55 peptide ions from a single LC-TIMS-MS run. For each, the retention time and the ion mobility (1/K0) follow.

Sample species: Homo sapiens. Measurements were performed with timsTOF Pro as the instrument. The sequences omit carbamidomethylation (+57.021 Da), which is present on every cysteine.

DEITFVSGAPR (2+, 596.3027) RT 50.6 min; 1/K0 = 0.899
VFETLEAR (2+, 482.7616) RT 39.3 min; 1/K0 = 0.837
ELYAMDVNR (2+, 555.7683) RT 42.2 min; 1/K0 = 0.888
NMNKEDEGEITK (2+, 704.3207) RT 17.3 min; 1/K0 = 0.966
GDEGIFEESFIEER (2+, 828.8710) RT 71.7 min; 1/K0 = 1.038
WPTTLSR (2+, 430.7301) RT 39.0 min; 1/K0 = 0.780
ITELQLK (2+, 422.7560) RT 37.7 min; 1/K0 = 0.802
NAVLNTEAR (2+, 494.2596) RT 22.6 min; 1/K0 = 0.862
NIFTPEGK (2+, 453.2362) RT 34.1 min; 1/K0 = 0.780
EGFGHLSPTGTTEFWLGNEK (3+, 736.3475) RT 71.0 min; 1/K0 = 0.896
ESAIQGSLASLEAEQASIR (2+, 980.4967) RT 71.5 min; 1/K0 = 1.154
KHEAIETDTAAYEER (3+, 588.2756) RT 25.8 min; 1/K0 = 0.849
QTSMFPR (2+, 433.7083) RT 30.1 min; 1/K0 = 0.797
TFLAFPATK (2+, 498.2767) RT 59.2 min; 1/K0 = 0.822
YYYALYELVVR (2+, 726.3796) RT 84.7 min; 1/K0 = 1.008
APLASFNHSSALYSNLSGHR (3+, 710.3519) RT 48.8 min; 1/K0 = 0.980
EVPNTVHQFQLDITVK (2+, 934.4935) RT 63.5 min; 1/K0 = 1.147
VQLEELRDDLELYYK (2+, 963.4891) RT 76.2 min; 1/K0 = 1.201
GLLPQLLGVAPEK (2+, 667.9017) RT 76.1 min; 1/K0 = 0.963
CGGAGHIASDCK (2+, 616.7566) RT 1.3 min; 1/K0 = 0.904
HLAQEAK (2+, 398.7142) RT 14.7 min; 1/K0 = 0.796
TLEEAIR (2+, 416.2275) RT 29.4 min; 1/K0 = 0.764
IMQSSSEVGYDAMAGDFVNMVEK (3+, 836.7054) RT 86.0 min; 1/K0 = 1.077
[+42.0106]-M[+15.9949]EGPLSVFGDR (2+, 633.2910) RT 77.2 min; 1/K0 = 0.920
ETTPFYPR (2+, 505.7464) RT 38.2 min; 1/K0 = 0.845
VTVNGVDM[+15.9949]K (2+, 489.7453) RT 21.9 min; 1/K0 = 0.814
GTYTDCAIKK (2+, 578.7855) RT 18.4 min; 1/K0 = 0.934
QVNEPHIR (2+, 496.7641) RT 18.8 min; 1/K0 = 0.844
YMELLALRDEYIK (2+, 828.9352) RT 72.1 min; 1/K0 = 1.133
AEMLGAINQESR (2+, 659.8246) RT 40.6 min; 1/K0 = 0.950
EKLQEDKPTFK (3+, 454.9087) RT 22.0 min; 1/K0 = 0.778
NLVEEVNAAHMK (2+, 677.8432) RT 40.5 min; 1/K0 = 1.007
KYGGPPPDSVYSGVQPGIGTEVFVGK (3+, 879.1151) RT 66.3 min; 1/K0 = 0.987
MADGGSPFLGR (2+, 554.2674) RT 42.4 min; 1/K0 = 0.865
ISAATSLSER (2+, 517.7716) RT 29.1 min; 1/K0 = 0.852
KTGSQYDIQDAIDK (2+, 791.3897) RT 38.6 min; 1/K0 = 1.042
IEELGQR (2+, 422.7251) RT 23.6 min; 1/K0 = 0.775
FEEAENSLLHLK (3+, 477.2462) RT 51.3 min; 1/K0 = 0.804
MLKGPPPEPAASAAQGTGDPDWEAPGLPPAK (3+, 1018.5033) RT 84.0 min; 1/K0 = 1.132
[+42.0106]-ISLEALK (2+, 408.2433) RT 39.6 min; 1/K0 = 0.785
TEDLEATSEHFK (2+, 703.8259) RT 33.0 min; 1/K0 = 1.003
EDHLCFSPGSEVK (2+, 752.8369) RT 40.7 min; 1/K0 = 0.986
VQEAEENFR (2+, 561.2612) RT 24.9 min; 1/K0 = 0.871
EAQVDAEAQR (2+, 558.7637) RT 16.9 min; 1/K0 = 0.877
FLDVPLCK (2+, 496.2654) RT 57.5 min; 1/K0 = 0.835
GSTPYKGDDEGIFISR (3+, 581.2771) RT 44.8 min; 1/K0 = 0.801
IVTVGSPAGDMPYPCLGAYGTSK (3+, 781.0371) RT 72.5 min; 1/K0 = 1.029
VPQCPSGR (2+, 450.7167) RT 14.1 min; 1/K0 = 0.789
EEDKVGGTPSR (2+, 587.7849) RT 10.8 min; 1/K0 = 0.862
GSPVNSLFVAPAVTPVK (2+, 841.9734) RT 73.9 min; 1/K0 = 1.065
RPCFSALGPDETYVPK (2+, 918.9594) RT 59.5 min; 1/K0 = 1.149
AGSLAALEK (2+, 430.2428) RT 30.8 min; 1/K0 = 0.785
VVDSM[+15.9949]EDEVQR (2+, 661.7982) RT 22.7 min; 1/K0 = 0.931
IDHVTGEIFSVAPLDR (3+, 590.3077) RT 67.9 min; 1/K0 = 0.830
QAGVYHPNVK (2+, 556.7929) RT 18.9 min; 1/K0 = 0.916